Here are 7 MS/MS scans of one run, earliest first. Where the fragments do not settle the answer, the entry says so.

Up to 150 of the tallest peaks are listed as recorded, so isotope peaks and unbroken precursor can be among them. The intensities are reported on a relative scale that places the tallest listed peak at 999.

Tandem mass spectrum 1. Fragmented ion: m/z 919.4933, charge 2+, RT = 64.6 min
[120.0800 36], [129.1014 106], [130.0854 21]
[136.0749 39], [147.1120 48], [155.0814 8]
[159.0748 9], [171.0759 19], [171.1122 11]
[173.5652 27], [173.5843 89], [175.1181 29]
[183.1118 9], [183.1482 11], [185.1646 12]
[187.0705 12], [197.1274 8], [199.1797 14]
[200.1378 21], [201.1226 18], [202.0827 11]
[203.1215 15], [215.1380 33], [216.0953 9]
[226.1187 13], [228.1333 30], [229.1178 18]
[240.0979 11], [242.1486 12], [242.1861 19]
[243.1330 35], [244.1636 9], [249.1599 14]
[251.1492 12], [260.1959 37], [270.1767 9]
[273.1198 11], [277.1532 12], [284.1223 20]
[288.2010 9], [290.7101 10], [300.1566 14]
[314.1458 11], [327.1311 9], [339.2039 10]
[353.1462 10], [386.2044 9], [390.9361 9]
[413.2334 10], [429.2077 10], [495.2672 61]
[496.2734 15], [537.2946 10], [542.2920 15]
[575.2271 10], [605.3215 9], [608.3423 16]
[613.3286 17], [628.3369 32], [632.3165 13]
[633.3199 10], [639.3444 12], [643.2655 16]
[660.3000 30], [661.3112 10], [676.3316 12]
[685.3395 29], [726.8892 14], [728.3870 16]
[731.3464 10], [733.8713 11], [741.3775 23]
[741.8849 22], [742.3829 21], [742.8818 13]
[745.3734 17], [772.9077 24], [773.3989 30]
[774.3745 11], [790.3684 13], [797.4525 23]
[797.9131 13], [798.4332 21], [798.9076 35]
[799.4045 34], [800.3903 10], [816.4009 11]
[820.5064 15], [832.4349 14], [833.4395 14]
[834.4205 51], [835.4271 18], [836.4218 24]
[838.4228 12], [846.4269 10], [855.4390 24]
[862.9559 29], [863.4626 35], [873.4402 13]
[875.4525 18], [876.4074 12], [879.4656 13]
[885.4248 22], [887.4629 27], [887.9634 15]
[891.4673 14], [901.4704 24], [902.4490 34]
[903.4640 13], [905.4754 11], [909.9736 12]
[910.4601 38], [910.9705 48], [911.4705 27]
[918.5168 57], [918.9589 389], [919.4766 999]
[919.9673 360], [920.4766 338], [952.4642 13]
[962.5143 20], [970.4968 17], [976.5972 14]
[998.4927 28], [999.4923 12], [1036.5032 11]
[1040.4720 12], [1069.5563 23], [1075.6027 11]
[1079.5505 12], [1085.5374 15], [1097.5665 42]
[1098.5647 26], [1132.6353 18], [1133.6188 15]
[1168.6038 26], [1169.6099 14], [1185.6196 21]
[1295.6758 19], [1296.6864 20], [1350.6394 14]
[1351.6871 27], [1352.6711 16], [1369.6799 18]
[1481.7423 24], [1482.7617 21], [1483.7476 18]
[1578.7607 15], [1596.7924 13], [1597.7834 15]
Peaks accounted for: 129.1014 [y1-18] | 834.4205 [y7] | 147.1120 [y1] | 136.0749 [Imm-Y] | 910.4601 [parent-17(2+)] | 260.1959 [y2] | 243.1330 [b2] | 215.1380 [a2] | 1481.7423 [y13] | 741.3775 [y13(2+)] | 741.8849 [y13(2+)+i] | 130.0854 [y1-17] | 742.3829 [y13(2+)+2i] | 1296.6864 [y11+i] | 962.5143 [y8] | 242.1861 [y2-18] | 1295.6758 [y11] | 1132.6353 [y10] | 835.4271 [y7+i] | 875.4525 [b8] | 542.2920 [b10-17(2+)] | 300.1566 [int LGE] | 742.8818 [y13(2+)+3i] | 797.9131 [y14(2+)] | 909.9736 [parent-18(2+)] | 639.3444 [y11-18(2+)] | 1075.6027 [y9] | 816.4009 [y7-18] | 413.2334 [b4] | 575.2271 [int PQC(mmts)TV] | 731.3464 [b13-17(2+)]
Best match: ELLGEYGLKPQC(mmts)TVIK isolated at M+1
Estimated confidence: 90%
Also possible: none close

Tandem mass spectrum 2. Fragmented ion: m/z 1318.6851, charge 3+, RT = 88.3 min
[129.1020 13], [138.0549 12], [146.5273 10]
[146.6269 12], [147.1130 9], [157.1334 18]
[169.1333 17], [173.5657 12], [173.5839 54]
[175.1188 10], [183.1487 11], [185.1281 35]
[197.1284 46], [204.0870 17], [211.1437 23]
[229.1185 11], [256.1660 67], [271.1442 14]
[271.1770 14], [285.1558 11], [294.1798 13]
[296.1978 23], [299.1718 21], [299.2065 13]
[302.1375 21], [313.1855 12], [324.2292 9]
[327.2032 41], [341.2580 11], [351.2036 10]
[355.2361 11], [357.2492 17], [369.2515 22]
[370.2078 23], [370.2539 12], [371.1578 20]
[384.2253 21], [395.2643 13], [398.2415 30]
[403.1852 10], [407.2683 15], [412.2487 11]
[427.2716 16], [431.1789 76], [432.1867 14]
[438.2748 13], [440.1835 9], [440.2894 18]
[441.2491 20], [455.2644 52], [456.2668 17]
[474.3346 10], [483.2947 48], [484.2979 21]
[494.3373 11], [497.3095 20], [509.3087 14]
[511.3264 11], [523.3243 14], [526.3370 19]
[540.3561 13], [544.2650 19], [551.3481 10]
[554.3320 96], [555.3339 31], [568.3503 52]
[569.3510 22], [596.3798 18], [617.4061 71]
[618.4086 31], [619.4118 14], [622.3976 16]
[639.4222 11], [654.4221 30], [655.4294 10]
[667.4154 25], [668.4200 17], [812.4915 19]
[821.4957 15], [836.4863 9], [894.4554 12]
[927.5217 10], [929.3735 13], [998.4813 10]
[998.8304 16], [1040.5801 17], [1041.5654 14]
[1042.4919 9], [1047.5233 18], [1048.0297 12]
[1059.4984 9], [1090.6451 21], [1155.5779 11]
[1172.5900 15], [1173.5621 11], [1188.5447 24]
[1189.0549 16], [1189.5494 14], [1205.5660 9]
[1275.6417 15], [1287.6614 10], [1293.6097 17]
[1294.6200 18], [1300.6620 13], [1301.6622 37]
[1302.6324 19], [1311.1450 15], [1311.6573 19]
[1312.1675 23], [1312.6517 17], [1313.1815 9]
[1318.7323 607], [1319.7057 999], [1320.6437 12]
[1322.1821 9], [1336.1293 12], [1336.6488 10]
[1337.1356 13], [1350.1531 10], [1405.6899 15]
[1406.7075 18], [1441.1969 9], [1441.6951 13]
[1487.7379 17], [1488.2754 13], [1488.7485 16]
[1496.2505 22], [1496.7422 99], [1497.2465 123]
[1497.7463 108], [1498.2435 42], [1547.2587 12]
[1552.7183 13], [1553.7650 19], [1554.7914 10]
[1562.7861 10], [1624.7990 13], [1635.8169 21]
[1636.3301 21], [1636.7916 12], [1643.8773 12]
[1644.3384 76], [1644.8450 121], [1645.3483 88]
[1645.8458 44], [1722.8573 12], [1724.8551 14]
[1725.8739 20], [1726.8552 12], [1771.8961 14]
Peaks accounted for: 1497.2465 [y27(2+)+i] | 1644.8450 [y30(2+)+i] | 1497.7463 [y27(2+)+2i] | 1496.7422 [y27(2+)] | 1645.3483 [y30(2+)+2i] | 1644.3384 [y30(2+)] | 617.4061 [y5] | 256.1660 [b3] | 568.3503 [b7] | 1645.8458 [y30(2+)+3i] | 1498.2435 [y27(2+)+3i] | 327.2032 [int AIAA] | 185.1281 [b2] | 618.4086 [y5+i] | 667.4154 [b8] | 296.1978 [int VPV] | 569.3510 [b7+i] | 369.2515 [b4] | 299.1718 [int AAGV] | 1635.8169 [y30-17(2+)] | 1636.3301 [y30-17(2+)+i] | 371.1578 [int PGTD] | 1302.6324 [y23-18(2+)] | 157.1334 [a2] | 440.2894 [b5] | 1487.7379 [y27-18(2+)] | 668.4200 [b8+i] | 821.4957 [y7] | 407.2683 [y3] | 619.4118 [y5+2i] | 1771.8961 [y15] | 395.2643 [int VPVV] | 129.1020 [y1-18] | 540.3561 [a7] | 294.1798 [y2] | 639.4222 [a8] | 341.2580 [a4] | 511.3264 [b6] | 1287.6614 [y11] | 147.1130 [y1] | 324.2292 [int PII]
Best match: AIAIAAGVPVVPGTDSPISSLHEAHEFSN(deam)TYGFPIIFK
Estimated confidence: 65%
Also possible: none of these [35%]

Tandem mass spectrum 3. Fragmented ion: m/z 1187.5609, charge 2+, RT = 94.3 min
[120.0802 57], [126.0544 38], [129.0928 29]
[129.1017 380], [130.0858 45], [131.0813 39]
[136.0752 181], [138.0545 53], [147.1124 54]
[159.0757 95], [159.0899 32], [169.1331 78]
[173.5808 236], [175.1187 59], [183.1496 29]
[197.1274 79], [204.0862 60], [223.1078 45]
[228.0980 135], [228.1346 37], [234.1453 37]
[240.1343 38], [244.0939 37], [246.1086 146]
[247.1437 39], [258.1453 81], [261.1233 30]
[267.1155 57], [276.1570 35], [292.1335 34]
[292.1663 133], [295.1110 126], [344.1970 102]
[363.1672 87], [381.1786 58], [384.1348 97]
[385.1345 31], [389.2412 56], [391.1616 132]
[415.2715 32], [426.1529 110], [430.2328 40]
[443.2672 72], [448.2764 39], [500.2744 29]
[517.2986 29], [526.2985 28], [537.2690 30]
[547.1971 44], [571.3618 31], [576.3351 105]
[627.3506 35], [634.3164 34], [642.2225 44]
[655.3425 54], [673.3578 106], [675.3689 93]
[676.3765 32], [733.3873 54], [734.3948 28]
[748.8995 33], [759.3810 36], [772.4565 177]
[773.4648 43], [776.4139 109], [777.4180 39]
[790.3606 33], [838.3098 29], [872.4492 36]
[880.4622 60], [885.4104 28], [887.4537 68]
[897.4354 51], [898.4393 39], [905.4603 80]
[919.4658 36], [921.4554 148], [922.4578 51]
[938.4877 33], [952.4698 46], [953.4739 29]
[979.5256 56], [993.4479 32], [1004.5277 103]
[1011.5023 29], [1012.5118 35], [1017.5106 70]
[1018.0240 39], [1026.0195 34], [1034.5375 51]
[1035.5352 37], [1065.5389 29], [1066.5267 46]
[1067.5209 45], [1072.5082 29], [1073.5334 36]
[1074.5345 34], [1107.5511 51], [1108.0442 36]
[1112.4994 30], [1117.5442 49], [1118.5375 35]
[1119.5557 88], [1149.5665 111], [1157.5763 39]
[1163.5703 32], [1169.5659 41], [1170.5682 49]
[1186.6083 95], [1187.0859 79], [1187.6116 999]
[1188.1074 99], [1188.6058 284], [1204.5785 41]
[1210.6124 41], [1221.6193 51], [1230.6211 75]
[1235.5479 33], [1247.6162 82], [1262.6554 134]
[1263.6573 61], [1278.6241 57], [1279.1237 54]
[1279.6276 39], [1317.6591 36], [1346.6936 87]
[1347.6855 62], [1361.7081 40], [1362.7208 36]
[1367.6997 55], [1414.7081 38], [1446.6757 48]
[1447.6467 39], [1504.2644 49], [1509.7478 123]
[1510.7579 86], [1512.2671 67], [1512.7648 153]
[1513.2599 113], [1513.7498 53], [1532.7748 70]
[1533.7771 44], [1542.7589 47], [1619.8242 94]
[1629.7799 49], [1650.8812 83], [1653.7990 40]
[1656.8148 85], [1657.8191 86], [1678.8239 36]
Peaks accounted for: 129.1017 [y1-18] | 772.4565 [y8] | 921.4554 [y9] | 1262.6554 [y12] | 295.1110 [b2] | 1149.5665 [y11] | 426.1529 [b3] | 576.3351 [y6] | 1619.8242 [y16] | 258.1453 [int LSG] | 1017.5106 [y10-17] | 1532.7748 [y15] | 1263.6573 [y12+i] | 267.1155 [a2] | 120.0802 [Imm-F] | 147.1124 [y1] | 922.4578 [y9+i] | 1034.5375 [y10] | 130.0858 [y1-17] | 642.2225 [b5] | 1533.7771 [y15+i] | 773.4648 [y8+i] | 1361.7081 [y13] | 448.2764 [y4] | 240.1343 [int LSG-18] | 1035.5352 [y10+i] | 228.1346 [int VGA] | 234.1453 [y2] | 1362.7208 [y13+i]
Best match: M(ox)FMSELSGNVIDIC(mmts)PVGALTSK
Estimated confidence: 90%
Also possible: MFM(ox)SELSGNVIDIC(mmts)PVGALTSK [5%]
The site of the modification is ambiguous.

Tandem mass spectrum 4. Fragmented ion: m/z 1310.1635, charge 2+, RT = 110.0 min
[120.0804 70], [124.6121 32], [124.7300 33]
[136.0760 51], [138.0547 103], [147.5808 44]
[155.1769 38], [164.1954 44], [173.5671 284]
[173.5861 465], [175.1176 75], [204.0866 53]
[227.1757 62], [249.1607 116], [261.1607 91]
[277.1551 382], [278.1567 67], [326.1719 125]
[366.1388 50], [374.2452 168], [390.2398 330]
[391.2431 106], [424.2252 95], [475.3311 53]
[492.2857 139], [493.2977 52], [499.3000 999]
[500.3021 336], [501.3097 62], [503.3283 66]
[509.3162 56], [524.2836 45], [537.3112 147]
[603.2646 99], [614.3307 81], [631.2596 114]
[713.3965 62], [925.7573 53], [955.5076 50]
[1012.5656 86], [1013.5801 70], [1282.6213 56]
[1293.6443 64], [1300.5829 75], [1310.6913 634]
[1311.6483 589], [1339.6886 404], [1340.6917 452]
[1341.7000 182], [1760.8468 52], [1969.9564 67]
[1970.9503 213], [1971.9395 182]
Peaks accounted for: 499.3000 [y4] | 1340.6917 [y12+i] | 1339.6886 [y12] | 277.1551 [b2] | 500.3021 [y4+i] | 390.2398 [b3] | 1341.7000 [y12+2i] | 374.2452 [int ILF] | 537.3112 [int YILF] | 326.1719 [int PLD] | 249.1607 [a2] | 631.2596 [int PLDC(mmts)GV] | 391.2431 [b3+i] | 261.1607 [int LF] | 1012.5656 [y9] | 614.3307 [y5] | 175.1176 [y1] | 120.0804 [Imm-F] | 278.1567 [b2+i] | 1969.9564 [y18] | 503.3283 [b4] | 227.1757 [int IL] | 501.3097 [y4+2i] | 713.3965 [y6] | 475.3311 [a4] | 136.0760 [Imm-Y]
Best match: LYILFPLDC(mmts)GVPDN(deam)LSVVDPNIR
Estimated confidence: 85%
Also possible: none of these [15%]

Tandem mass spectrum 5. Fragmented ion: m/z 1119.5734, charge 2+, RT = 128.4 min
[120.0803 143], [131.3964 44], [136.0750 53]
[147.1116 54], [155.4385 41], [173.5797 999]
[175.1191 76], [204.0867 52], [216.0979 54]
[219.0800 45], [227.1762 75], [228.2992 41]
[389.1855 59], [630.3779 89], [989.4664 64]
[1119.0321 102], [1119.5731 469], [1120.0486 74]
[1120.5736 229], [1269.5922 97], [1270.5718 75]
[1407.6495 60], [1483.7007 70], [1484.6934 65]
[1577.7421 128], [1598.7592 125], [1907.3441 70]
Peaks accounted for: 120.0803 [Imm-F] | 1598.7592 [y13] | 1269.5922 [y10] | 630.3779 [y5] | 175.1191 [y1] | 227.1762 [b2] | 1483.7007 [y12] | 1484.6934 [y12+i]
Best match: LLLAEVDTLLFDC(mmts)DGVLWR isolated at M+1
Estimated confidence: 90%
Also possible: none close

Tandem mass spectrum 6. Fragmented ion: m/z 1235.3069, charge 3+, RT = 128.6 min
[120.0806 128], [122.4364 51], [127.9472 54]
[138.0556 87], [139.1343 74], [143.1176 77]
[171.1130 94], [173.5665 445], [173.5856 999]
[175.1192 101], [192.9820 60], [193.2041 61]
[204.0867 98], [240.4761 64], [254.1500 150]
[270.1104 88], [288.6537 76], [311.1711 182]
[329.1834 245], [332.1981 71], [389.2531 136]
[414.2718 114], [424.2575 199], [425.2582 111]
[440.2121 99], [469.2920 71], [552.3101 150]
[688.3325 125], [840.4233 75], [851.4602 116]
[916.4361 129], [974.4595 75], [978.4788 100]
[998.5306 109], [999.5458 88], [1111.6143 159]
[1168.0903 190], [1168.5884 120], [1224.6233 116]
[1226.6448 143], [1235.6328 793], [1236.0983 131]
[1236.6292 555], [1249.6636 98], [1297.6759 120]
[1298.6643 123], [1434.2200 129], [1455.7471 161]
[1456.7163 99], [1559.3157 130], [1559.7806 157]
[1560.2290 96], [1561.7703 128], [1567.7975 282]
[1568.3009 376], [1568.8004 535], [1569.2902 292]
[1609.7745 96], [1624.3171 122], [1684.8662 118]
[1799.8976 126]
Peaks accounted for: 1568.8004 [y28(2+)+2i] | 1568.3009 [y28(2+)+i] | 1569.2902 [y28(2+)+3i] | 1567.7975 [y28(2+)] | 329.1834 [b4] | 424.2575 [b5-18] | 311.1711 [b4-18] | 1455.7471 [y12] | 1111.6143 [y9] | 552.3101 [b6-18] | 254.1500 [b3-18] | 1226.6448 [y10] | 389.2531 [y3] | 120.0806 [Imm-F] | 1297.6759 [y22(2+)] | 851.4602 [y7] | 425.2582 [b5-18+i] | 998.5306 [y8] | 175.1192 [y1] | 270.1104 [int PGD] | 332.1981 [int ALF]
Best match: GTIGLQPGDSALFIN(deam)GLHIDLDTQDIFSLFDTLR
Estimated confidence: 50%
Also possible: GTIGLQPGDSALFINGLHIDLDTQ(deam)DIFSLFDTLR [20%]; GTIGLQPGDSALFINGLHIDLDTQDIFSLFDTLR isolated at M+1 [15%]; none of these [15%]

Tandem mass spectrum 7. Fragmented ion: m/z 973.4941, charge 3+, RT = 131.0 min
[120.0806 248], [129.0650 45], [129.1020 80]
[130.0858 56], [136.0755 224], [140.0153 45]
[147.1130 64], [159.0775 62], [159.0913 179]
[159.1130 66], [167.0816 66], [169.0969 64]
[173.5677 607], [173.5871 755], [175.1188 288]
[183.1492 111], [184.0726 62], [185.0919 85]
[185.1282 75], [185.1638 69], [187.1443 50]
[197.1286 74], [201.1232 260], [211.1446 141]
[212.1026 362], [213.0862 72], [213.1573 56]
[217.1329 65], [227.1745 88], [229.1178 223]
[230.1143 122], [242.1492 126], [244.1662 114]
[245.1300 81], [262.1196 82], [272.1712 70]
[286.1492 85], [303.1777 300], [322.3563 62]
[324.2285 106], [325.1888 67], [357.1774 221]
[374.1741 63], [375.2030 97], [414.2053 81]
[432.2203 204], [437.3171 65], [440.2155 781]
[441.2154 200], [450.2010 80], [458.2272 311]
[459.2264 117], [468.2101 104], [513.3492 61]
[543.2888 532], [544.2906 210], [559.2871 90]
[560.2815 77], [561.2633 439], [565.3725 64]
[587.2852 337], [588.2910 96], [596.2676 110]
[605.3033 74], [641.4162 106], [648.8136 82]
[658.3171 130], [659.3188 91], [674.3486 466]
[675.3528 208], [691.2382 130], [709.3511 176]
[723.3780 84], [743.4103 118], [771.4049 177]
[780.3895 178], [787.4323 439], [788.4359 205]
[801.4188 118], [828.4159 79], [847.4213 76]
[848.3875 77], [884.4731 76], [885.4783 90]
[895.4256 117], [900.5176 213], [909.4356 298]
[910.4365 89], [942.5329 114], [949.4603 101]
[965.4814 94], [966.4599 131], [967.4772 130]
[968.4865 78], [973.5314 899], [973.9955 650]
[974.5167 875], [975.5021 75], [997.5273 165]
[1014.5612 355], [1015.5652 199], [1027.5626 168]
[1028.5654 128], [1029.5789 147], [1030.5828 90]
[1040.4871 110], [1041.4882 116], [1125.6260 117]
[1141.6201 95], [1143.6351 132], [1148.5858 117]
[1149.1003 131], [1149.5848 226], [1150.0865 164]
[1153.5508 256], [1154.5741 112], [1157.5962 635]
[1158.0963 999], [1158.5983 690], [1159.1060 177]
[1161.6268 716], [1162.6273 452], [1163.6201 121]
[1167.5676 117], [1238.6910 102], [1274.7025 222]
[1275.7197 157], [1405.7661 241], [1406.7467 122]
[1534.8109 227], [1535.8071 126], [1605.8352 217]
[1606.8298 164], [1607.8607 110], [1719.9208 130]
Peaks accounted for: 440.2155 [b4-18] | 1161.6268 [y9] | 674.3486 [y5] | 1162.6273 [y9+i] | 561.2633 [y4] | 787.4323 [y6] | 1014.5612 [y8] | 587.2852 [b5-18] | 458.2272 [b4] | 303.1777 [y2] | 175.1188 [y1] | 201.1232 [a2] | 120.0806 [Imm-F] | 1405.7661 [y11] | 229.1178 [b2] | 1274.7025 [y10] | 357.1774 [b3] | 1605.8352 [y13] | 900.5176 [y7] | 675.3528 [y5+i] | 788.4359 [y6+i] | 432.2203 [y3] | 441.2154 [b4-18+i] | 1015.5652 [y8+i] | 997.5273 [y8-17] | 1606.8298 [y13+i] | 459.2264 [b4+i] | 1148.5858 [y20-17(2+)] | 375.2030 [int IFN] | 588.2910 [b5-18+i] | 286.1492 [y2-17] | 374.1741 [int EMI]
Best match: DIQTFPNGPTQLAEMIFNLLLEEQR isolated at M+1
Estimated confidence: 90%
Also possible: none close

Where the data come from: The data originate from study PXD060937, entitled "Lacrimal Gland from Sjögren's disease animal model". Sample: Mus musculus. The study compares the lacrimal gland proteome of a mouse model of Sjögren's disease and aqueous-deficient dry eye with wild-type control mice. Lacrimal glands from 38-week-old male NOD-derived NOR/LtJ mice and age- and sex-matched BALB/c controls were analysed by label-free quantitative proteomics. Recorded for this sample: material: lacrimal gland; strain: NOR/LtJ (NOD-derived); health: Sjögren's disease model (dry eye); time: 38 weeks of age; extract: urea lysate, S-Trap tryptic digest. The digest was prepared with trypsin. The instrument in this experiment was Orbitrap Fusion ETD; ions were fragmented by HCD.